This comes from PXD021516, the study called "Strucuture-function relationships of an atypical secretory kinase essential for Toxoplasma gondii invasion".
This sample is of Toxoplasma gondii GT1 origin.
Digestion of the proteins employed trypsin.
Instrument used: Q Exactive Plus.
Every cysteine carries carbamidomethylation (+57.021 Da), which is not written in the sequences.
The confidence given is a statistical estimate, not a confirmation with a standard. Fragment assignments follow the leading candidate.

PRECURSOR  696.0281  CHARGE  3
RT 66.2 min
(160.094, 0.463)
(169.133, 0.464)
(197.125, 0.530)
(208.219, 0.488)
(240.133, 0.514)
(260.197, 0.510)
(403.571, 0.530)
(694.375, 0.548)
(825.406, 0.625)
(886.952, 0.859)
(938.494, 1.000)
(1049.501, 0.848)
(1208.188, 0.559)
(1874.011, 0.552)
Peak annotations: 260.197 [y2+]; 694.375 [y6+]; 825.406 [y7+]; 938.494 [y8+]; 1049.501 [b12+]; 240.133 [int(APA)]
Top hit: TGSAFFAPAAAGVLMAEAYLK, probability 0.90
Mods: none
Elemental formula: C97H148N22O27S
Mass error: +0.9 ppm
Intensity explained: 48%
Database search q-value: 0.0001